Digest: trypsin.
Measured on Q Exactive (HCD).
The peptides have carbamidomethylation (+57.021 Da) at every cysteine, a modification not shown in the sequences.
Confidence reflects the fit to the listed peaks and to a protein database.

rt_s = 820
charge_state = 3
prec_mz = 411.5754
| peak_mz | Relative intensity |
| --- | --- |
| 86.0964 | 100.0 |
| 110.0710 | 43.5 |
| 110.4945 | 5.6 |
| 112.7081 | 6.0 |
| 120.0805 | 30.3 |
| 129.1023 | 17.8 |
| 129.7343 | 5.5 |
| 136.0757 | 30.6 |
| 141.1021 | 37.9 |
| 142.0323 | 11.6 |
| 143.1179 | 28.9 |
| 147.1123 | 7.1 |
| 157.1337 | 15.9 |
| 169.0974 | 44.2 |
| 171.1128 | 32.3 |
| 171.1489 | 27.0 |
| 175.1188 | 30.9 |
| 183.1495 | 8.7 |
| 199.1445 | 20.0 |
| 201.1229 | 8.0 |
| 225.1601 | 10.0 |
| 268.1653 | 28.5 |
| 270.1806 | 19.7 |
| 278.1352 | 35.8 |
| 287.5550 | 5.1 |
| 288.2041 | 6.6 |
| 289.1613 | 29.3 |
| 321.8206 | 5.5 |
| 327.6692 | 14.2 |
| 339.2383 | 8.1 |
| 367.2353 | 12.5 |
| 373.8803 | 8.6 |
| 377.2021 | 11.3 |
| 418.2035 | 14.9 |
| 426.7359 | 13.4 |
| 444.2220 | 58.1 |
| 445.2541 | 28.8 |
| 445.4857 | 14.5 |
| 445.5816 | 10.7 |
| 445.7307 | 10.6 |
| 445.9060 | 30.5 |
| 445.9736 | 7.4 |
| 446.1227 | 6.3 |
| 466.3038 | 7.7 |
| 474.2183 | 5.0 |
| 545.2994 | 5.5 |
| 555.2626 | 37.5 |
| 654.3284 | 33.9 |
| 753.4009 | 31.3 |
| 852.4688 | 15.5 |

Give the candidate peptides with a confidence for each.
LPAVVVVHENR
Posterior probability: 0.99
Lower-ranked matches: nothing close

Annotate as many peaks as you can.
175.12 [y1]; 289.16 [y2]; 418.20 [y3]; 555.26 [y4]; 278.14 [y4++]; 654.33 [y5]; 327.67 [y5++]; 753.40 [y6]; 377.20 [y6++]; 852.47 [y7]; 426.74 [y7++]; 373.88 [y10+++]; 183.15 [a2]; 141.10 [PA-CO internal]; 143.12 [AV-CO internal]; 169.10 [PA internal]; 171.11 [AV internal]; 171.15 [VV-CO internal]; 199.14 [VV internal]; 268.17 [PAV internal]; 270.18 [AVV internal]; 367.24 [PAVV internal]; 466.30 [PAVVV internal]; 86.10 [imm. L/I]; 110.07 [imm. H]